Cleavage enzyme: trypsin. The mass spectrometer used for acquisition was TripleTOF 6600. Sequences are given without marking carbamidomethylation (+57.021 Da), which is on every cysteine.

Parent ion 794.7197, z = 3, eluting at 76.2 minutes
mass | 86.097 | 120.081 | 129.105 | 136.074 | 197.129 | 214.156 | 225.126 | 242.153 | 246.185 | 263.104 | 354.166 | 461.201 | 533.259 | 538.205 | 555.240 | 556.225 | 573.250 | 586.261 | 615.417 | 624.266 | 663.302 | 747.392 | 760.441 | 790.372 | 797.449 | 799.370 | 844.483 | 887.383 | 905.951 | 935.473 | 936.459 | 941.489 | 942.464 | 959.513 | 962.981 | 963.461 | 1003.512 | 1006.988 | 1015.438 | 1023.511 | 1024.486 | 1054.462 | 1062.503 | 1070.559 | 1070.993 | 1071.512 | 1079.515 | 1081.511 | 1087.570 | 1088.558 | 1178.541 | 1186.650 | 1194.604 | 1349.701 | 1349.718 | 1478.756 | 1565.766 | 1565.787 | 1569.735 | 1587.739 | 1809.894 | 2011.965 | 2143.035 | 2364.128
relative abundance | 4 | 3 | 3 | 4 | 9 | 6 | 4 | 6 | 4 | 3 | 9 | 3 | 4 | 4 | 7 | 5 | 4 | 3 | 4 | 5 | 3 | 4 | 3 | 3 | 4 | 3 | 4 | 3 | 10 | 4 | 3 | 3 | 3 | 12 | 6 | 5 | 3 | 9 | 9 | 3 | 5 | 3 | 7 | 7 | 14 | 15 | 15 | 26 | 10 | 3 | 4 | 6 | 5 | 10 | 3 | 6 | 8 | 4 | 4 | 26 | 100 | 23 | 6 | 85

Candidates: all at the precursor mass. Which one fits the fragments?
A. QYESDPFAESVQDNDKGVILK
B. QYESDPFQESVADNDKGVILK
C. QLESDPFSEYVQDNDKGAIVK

Answer: C
Ion matches (b and y): 0 for A, 0 for B and 15 for C.

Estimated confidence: 0.99
What each peak is:
- imm(L/I), 86.097
- imm(F), 120.081
- imm(Y), 136.074
- a2, 214.156
- b2-NH3, 225.126
- b2, 242.153
- y2, 246.185
- b3-NH3, 354.166
- internal-PFSE, 461.201
- b5-H2O, 555.240
- b5-NH3, 556.225
- b5, 573.250
- y6, 615.417
- internal-PFSEY, 624.266
- b7-H2O, 799.370
- y8, 844.483
- b8-NH3, 887.383
- y9-H2O, 941.489
- y9, 959.513
- y17^2+, 962.981
- b9-H2O, 1015.438
- y19-NH3^2+, 1062.503
- y10-NH3, 1070.559
- y19^2+, 1070.993
- y10, 1087.570
- y11, 1186.650
- y12, 1349.701
- y13, 1478.756
- y14, 1565.787
- y16, 1809.894
- y18, 2011.965